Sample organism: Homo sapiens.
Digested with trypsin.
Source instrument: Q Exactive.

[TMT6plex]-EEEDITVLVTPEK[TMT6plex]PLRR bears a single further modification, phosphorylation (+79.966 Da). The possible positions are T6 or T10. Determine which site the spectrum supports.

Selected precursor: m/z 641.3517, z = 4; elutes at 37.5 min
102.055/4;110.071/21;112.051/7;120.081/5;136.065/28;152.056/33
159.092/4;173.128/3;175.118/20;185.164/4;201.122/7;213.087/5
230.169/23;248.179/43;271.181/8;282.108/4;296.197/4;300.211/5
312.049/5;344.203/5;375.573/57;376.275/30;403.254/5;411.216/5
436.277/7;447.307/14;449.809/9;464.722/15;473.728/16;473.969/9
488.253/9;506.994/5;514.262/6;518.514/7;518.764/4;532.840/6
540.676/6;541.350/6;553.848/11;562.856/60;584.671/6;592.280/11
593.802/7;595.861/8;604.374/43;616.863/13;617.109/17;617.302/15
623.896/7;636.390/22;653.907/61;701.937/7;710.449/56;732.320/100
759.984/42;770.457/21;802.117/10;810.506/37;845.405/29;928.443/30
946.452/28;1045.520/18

Evidence: b6 at 946.452 and b7 at 1045.520. Fits T10. Does not fit T6. Site assignment: T10 ([TMT6plex]-EEEDITVLVT[Phospho]PEK[TMT6plex]PLRR).

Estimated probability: 0.99
Labelled peaks: Imm-E (102.055), internal TV-28 (173.128), y1 (175.118), internal TV (201.122), intact tag (230.169), y4^2+ (271.181), y5^3+ (300.211), y7^3+ (375.573), y5^2+ (449.809), b2 (488.253), y4 (541.350), y7-18^2+ (553.848), y7^2+ (562.856), y8-98^2+ (604.374), y9-98^2+ (653.907), y10-98^2+ (710.449), b4 (732.320), y11-98^2+ (759.984), y12-98^2+ (810.506), b5 (845.405), b6-18 (928.443), b6 (946.452), b7 (1045.520)